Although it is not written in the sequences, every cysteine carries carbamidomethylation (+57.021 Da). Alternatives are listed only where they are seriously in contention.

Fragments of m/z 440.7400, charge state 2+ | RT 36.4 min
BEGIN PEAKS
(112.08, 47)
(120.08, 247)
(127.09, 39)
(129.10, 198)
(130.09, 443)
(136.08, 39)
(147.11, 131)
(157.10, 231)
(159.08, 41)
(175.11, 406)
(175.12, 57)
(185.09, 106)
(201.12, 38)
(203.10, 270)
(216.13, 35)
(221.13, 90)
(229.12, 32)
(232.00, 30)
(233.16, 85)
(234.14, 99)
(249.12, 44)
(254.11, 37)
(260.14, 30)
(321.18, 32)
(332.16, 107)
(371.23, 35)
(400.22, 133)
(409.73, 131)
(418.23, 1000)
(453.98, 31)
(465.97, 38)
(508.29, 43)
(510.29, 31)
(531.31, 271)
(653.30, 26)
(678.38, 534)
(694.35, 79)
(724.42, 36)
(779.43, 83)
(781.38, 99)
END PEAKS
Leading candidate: TTFLPSSK
Match confidence: 90%
Mods: none
Chemical formula: C40H65N9O13
Calculated monoisotopic mass: 879.4702 Da
Backbone bonds with an ion: 7 of 7
Source protein: WD repeat and coiled-coil-containing protein (WDCP, Q9H6R7)
Location: 411-418
Taxon: Homo sapiens
Measured neutral mass: 879.465 Da
Order taken from the database: none
Fragment assignments:
| m/z | ion |
|---|---|
| 147.11 | y1 |
| 234.14 | y2 |
| 321.18 | y3 |
| 418.23 | y4 |
| 531.31 | y5 |
| 678.38 | y6 |
| 779.43 | y7 |
| 203.10 | b2 |
| 129.10 | y1-18 |
| 130.09 | y1-17 |
| 216.13 | y2-18 |
| 400.22 | y4-18 |
| 185.09 | b2-18 |
| 332.16 | b3-18 |
| 175.11 | a2 |
| 221.13 | int(TF-28) |
| 249.12 | int(TF) |
| 120.08 | immonium F |

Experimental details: In terms of species, the sample is from Homo sapiens. Ions fragmented via HCD.